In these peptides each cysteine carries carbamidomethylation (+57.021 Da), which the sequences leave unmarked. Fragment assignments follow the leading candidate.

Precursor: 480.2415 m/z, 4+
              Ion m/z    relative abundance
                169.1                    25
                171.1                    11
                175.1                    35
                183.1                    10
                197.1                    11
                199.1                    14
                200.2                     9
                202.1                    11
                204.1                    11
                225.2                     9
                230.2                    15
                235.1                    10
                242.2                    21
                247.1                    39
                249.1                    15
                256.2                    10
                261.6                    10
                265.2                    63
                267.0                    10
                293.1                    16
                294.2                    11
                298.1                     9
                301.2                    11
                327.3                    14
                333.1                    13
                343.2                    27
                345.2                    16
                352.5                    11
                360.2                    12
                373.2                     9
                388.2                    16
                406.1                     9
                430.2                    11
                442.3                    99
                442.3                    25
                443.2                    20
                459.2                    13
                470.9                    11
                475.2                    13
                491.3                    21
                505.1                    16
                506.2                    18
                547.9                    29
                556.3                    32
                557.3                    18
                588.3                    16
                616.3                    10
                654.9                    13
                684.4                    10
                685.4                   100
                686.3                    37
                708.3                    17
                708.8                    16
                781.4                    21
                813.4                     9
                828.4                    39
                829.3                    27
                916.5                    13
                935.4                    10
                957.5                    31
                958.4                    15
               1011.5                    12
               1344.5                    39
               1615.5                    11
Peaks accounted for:
y1 +R	175.1
y3 +VA	345.2
y4 +P	442.3
y5 +N	556.3
y6 +K	684.4
y8 +GS	828.4
y9 +E	957.5
y10^2 +H	547.9
y13^2 +ASY	708.3
y14^3 +P	505.1
y15^2 +L	813.4
b2 +EY	293.1
b3 +L	406.1
y3-18	327.3
b3-18	388.2
a2	265.2
y8+i	829.3
y9+i	958.4
Suggested sequence: EYLPASYHEGSKNPVAR
Chance of being right: 0.99
Molecular formula: C85H128N24O27; Calculated mass: 1916.9381 Da; Error: -0.6 ppm; Share of listed intensity explained: 38%; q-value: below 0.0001; Protein: Bifunctional aldehyde-alcohol dehydrogenase AdhE (adhE, P0A9Q8); Residues: 684-700; Observed mass: 1916.937 Da; Order not fixed by the main ion series: E1-Y2, A5-Y7, G10-S11, V15-A16

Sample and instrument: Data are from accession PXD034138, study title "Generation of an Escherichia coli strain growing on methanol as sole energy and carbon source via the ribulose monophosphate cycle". The sample is from Escherichia coli. Sample conditions: material: cells. Proteolytic enzyme: trypsin. Tandem mass spectra were obtained on Orbitrap Fusion Lumos. Fragments were measured at unit resolution, so match them within 0.5 m/z.